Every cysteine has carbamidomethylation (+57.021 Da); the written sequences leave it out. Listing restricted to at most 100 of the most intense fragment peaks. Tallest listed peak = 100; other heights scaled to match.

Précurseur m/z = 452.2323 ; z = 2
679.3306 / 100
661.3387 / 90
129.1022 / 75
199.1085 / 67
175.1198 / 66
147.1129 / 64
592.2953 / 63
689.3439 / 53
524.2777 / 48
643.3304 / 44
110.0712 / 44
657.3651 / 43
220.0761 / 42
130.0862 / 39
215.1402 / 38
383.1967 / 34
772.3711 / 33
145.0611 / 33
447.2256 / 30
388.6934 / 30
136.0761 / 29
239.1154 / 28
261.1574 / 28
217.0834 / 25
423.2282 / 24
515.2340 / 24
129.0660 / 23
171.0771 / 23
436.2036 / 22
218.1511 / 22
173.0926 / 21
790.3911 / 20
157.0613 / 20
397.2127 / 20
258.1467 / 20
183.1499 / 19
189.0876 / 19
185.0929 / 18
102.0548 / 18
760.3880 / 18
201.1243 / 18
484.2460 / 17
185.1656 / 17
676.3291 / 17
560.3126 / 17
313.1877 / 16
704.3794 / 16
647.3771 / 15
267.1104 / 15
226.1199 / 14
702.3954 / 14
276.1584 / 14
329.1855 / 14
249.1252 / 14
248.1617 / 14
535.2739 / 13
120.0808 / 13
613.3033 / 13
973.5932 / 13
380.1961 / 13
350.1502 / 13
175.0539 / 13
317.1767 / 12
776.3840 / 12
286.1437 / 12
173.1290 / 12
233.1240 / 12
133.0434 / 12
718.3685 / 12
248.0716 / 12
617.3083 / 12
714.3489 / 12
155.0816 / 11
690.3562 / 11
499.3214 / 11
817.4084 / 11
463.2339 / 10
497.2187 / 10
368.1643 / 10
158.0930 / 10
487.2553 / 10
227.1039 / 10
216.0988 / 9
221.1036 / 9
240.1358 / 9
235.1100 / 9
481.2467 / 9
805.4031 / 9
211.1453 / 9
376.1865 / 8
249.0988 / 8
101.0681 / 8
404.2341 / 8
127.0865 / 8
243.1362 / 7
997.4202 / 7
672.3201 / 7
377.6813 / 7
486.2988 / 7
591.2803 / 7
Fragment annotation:
* 102.05 = immonium E
* 110.07 = immonium H
* 120.08 = immonium F
* 129.10 = y1-H2O
* 130.09 = y1-NH3
* 147.11 = y1
* 215.14 = a2
* 243.14 = b2
* 258.15 = y2-H2O
* 276.16 = y2
* 380.20 = b3
* 423.23 = y3
* 463.23 = b4-H2O
* 481.25 = b4
* 515.23 = int(EHTF)
* 524.28 = y4
* 643.33 = y5-H2O
* 661.34 = y5
* 772.37 = y6-H2O
Proposed peptide: LEHTFEK, confident
Molecular formula: C41H62N10O13 | Precursor mass error: +0.3 ppm | Cleavages seen: 5 of 6 | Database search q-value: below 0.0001 | Protein match: Uncharacterized protein (g.5606, A0A1B6FN51) | Measured neutral mass: 902.450 Da

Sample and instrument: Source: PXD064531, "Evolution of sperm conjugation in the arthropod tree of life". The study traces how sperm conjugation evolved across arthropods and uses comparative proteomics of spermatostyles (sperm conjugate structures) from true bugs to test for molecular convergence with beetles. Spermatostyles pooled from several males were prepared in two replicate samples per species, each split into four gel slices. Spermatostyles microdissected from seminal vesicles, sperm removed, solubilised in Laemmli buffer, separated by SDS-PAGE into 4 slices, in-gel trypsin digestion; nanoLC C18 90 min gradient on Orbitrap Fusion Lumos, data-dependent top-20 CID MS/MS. Recorded for this sample: organism: Cuerna striata; material: spermatostyles (pooled from several males); extract: SDS-PAGE gel slice, in-gel tryptic digest; fraction: gel slice 4. Proteolysis was carried out with trypsin. Instrument used: Orbitrap Fusion Lumos.